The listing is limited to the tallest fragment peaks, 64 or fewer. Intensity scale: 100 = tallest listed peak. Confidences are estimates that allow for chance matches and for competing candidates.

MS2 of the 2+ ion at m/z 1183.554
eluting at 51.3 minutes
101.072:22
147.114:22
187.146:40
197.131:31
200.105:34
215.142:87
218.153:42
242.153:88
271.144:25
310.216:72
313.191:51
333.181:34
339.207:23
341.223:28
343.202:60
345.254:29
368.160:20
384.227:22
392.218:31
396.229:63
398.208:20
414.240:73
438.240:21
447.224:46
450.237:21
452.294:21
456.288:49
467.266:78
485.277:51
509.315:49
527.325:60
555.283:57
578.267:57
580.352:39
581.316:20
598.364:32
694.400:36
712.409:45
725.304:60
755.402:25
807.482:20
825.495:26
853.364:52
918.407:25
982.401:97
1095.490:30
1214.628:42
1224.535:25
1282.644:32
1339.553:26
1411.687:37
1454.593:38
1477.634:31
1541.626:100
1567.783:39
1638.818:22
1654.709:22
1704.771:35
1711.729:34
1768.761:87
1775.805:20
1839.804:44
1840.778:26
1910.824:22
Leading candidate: ITIQAAGGLSDDEIEQM[+15.9949]MNDAK
Probability: 0.85
Share of listed intensity explained: 72% | Backbone bonds with an ion: 19 of 21 | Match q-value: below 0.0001 | Observed mass: 2365.093 Da
Assignments: imm Q (101.07), y1 (147.11), a2 (187.15), b2-18 (197.13), internal-QA (200.11), b2 (215.14), y2 (218.15), internal-IQ (242.15), internal-QAA (271.14), b3-18 (310.22), internal-IQA (313.19), y3 (333.18), internal-TIQ (343.20), internal-IQAA (384.23), internal-TIQA (414.24), y4 (447.22), b4 (456.29), b5-18 (509.32), b5 (527.33), y5 (578.27), b6-18 (580.35), b6 (598.36), b8-18 (694.40), b8 (712.41), y6 (725.30), b9-18 (807.48), b9 (825.50), y7 (853.36), y8-64 (918.41), y8 (982.40), y9 (1095.49), y10 (1224.54), y11 (1339.55), y12 (1454.59), y13-64 (1477.63), y13 (1541.63), y14 (1654.71), y15 (1711.73), y16 (1768.76), y17-64 (1775.81), y17 (1839.80), y18 (1910.82)

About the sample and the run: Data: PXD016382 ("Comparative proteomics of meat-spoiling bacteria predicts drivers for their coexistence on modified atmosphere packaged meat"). The sample: material: bacterial cells; medium: meat simulation medium; time: exponential growth phase. The digesting enzyme was trypsin. Fragmentation by HCD; spectra measured on Q Exactive HF-X.